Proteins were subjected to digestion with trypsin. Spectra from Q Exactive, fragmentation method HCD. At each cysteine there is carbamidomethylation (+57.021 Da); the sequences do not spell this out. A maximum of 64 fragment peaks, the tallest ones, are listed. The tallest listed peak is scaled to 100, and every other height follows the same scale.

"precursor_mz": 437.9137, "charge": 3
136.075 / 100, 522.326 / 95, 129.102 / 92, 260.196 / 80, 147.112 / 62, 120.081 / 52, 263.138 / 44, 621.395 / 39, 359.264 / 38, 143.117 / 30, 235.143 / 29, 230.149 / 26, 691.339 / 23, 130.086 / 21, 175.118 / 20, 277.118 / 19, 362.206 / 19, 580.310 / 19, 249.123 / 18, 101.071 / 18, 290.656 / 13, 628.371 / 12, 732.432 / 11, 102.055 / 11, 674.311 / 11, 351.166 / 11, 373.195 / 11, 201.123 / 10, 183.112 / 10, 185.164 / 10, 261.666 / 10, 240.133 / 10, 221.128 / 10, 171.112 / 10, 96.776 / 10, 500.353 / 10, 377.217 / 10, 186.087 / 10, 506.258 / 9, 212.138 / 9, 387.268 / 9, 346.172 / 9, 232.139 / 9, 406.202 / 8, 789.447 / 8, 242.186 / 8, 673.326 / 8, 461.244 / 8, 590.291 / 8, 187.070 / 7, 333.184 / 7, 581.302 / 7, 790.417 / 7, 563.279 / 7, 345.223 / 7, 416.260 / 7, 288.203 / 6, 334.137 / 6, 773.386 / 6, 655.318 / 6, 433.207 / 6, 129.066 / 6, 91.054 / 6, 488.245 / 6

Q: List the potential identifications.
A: TKFEGQVYVLK, 99%

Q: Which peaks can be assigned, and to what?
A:
136.075  imm Y
522.326  y4
129.102  y1-18
260.196  y2
147.112  y1
120.081  imm F
263.138  int(VY)
621.395  y5
359.264  y3
235.143  int(VY-28)
230.149  b2
691.339  b6
130.086  y1-17
277.118  int(FE)
362.206  int(VYV)
249.123  int(FE-28)
101.071  imm Q
732.432  y6-17
102.055  imm E
674.311  b6-17
261.666  y4^2
377.217  b3
186.087  int(GQ)
506.258  b4
212.138  b2-18
346.172  b6^2
789.447  y7-17
242.186  y2-18
673.326  b6-18
187.070  int(EG)
563.279  b5
334.137  int(FEG)
773.386  b7-17
488.245  b4-18

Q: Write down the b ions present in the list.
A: b2, b3, b4, b5 and b6.